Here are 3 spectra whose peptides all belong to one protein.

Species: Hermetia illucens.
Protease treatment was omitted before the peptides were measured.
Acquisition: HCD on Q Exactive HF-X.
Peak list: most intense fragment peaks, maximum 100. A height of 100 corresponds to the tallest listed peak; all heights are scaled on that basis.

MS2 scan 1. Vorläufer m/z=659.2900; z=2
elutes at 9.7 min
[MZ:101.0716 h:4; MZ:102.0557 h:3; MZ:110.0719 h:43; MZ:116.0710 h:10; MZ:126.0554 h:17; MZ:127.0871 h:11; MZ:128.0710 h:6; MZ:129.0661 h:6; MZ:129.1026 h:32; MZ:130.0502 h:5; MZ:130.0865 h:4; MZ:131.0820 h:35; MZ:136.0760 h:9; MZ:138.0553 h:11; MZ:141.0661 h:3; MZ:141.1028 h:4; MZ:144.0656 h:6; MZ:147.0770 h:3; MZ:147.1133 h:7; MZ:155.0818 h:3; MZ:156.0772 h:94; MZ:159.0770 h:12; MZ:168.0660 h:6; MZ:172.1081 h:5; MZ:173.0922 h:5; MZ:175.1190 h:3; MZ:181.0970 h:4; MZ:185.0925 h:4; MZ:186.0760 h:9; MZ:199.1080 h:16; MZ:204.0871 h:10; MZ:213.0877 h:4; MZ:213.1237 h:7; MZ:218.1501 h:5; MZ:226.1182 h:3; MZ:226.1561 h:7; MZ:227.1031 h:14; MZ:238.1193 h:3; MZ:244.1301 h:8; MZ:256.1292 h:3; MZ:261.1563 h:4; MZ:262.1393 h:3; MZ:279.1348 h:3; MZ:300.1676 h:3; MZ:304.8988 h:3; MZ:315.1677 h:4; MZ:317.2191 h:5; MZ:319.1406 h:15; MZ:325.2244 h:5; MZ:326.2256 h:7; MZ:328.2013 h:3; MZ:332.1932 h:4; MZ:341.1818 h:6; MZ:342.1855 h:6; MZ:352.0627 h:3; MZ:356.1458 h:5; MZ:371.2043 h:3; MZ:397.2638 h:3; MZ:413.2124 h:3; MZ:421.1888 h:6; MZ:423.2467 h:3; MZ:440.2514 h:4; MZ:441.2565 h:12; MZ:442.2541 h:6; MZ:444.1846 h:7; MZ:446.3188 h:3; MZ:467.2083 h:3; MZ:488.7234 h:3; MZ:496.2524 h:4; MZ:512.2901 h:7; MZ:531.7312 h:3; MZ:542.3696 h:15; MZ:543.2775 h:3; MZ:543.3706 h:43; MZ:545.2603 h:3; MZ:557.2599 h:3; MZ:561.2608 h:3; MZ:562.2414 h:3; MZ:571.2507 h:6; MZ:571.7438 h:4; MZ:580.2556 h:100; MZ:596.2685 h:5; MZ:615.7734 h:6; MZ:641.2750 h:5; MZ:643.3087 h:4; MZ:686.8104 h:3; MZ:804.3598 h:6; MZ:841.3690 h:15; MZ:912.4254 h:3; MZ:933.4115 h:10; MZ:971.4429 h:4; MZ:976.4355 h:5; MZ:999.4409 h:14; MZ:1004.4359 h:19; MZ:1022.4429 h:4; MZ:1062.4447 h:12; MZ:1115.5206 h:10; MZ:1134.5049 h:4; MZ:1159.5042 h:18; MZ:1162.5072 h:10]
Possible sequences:
1) SAPEEAREEYH (prob. 0.99)
Interpreted peaks:
156.0772,y1
319.1406,y2
804.3598,y6
933.4115,y7
467.2083,y7++
1062.4447,y8
531.7312,y8++
1159.5042,y9
580.2556,y9++
615.7734,y10++
159.0770,b2
256.1292,b3
999.4409,b9
1162.5072,b10
571.2507,y9-H2O++
571.7438,y9-NH3++
141.0661,b2-H2O
238.1193,b3-H2O
131.0820,a2
971.4429,a9
1134.5049,a10
199.1080,internal-PE-CO
227.1031,internal-PE
356.1458,internal-PEE
102.0557,imm. E
110.0719,imm. H
136.0760,imm. Y

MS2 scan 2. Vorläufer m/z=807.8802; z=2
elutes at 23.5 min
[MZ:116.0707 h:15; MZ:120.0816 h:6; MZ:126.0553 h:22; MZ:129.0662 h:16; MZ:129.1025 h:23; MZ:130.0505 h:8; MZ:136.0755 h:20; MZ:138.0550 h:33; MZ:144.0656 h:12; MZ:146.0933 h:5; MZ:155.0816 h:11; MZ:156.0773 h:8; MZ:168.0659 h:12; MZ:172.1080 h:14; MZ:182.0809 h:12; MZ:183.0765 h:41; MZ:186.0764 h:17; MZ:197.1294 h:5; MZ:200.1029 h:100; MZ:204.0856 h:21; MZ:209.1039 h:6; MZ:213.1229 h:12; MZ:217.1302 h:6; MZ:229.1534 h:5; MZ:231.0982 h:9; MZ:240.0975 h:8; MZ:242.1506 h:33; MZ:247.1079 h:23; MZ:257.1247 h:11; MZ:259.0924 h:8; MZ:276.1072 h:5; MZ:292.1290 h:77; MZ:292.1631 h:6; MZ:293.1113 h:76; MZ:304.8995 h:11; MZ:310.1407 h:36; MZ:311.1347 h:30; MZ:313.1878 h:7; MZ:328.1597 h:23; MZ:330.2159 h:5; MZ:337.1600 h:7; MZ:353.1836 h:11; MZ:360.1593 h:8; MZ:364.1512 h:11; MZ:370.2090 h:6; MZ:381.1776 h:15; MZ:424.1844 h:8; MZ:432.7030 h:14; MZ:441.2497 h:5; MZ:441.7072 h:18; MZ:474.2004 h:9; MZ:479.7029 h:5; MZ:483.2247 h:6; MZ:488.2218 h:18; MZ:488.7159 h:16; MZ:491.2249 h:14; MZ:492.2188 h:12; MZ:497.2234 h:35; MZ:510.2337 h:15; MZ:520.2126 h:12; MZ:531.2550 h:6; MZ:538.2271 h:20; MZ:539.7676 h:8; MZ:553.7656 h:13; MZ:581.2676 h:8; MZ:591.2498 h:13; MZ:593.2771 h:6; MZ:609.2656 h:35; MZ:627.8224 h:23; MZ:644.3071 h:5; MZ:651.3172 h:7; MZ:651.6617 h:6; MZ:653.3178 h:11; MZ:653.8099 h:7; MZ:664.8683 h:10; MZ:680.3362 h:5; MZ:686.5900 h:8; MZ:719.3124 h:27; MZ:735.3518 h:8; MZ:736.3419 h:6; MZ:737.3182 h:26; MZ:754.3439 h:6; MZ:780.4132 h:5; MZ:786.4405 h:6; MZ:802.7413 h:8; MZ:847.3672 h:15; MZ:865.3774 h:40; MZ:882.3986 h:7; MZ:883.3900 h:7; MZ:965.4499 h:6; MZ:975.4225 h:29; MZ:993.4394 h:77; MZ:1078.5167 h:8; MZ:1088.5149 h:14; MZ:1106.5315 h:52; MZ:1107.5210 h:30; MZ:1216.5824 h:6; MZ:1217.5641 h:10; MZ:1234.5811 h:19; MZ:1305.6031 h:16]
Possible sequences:
1) EEAAHAQQQIQAQY (prob. 0.99)
Interpreted peaks:
182.0809,y1
310.1407,y2
381.1776,y3
259.0924,b2
538.2271,b5
609.2656,b6
737.3182,b7
865.3774,b8
993.4394,b9
497.2234,b9++
1106.5315,b10
553.7656,b10++
1234.5811,b11
1305.6031,b12
653.3178,b12++
292.1290,y2-H2O
293.1113,y2-NH3
364.1512,y3-NH3
491.2249,y4-H2O
520.2126,b5-H2O
591.2498,b6-H2O
719.3124,b7-H2O
360.1593,b7-H2O++
847.3672,b8-H2O
424.1844,b8-H2O++
975.4225,b9-H2O
488.2218,b9-H2O++
488.7159,b9-NH3++
1088.5149,b10-H2O
1216.5824,b11-H2O
1217.5641,b11-NH3
644.3071,b12-H2O++
231.0982,a2
510.2337,a5
581.2676,a6
965.4499,a9
172.1080,internal-AQ-CO
200.1029,internal-AQ
209.1039,internal-AH
242.1506,internal-QI
257.1247,internal-QQ
313.1878,internal-IQA
328.1597,internal-AQQ
337.1600,internal-HAQ
370.2090,internal-QQI
441.2497,internal-QIQA
136.0755,imm. Y

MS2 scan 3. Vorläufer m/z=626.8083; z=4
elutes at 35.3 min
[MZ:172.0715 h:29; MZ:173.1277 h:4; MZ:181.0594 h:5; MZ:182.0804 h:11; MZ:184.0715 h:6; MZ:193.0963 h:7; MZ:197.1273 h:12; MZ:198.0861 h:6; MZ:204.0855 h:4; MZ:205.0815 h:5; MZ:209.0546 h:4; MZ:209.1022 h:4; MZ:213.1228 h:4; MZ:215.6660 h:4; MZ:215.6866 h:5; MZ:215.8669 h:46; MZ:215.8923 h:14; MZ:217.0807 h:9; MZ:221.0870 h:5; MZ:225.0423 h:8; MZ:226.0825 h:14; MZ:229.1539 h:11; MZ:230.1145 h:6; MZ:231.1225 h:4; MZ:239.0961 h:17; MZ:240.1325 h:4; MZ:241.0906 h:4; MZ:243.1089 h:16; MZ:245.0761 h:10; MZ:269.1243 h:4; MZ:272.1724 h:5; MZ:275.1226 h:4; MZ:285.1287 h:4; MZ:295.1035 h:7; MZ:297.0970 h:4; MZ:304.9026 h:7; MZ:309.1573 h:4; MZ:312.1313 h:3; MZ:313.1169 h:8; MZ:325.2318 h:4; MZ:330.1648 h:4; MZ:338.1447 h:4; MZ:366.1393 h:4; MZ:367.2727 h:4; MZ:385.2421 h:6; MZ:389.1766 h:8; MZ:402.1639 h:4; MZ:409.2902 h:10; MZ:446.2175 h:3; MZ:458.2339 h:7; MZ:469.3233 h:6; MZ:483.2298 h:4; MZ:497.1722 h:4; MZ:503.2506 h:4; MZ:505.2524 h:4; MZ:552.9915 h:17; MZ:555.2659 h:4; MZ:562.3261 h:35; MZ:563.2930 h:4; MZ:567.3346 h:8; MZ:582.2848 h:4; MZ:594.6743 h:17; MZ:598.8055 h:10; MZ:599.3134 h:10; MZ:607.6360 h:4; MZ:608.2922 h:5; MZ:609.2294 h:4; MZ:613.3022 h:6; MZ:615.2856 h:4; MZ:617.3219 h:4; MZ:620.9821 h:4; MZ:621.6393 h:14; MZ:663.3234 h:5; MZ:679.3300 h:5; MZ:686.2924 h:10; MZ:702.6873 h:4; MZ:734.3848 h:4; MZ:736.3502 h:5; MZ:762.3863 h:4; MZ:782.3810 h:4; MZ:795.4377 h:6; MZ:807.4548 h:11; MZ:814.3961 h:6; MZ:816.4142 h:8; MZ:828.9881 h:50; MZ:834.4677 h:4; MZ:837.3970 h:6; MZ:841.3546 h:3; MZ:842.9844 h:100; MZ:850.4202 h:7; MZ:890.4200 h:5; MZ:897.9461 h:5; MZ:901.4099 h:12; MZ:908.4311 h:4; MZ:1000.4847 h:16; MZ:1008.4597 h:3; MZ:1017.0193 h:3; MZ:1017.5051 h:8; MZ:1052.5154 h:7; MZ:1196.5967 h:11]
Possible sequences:
1) NGASAAGYIHHQTPVVSKHFYGY (prob. 0.99)
Interpreted peaks:
182.0804,y1
402.1639,y3
686.2924,y5
814.3961,y6
901.4099,y7
1000.4847,y8
1196.5967,y10
598.8055,y10++
850.4202,y14++
1017.0193,y17++
1052.5154,y18++
172.0715,b2
243.1089,b3
897.9461,y15-H2O++
226.0825,b3-NH3
312.1313,b4-H2O
313.1169,b4-NH3
837.3970,b17-NH3++
230.1145,internal-ASA

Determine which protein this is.
DUF243 domain-containing protein (HERILL_LOCUS932, A0A7R8UBA1).

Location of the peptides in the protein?
NGASAAGYIHHQTPVVSKHFYGY (155-177), SAPEEAREEYH (178-188), EEAAHAQQQIQAQY (266-279).

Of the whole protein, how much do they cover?
Residues covered: 48; residues in the protein: 443; coverage: 11%.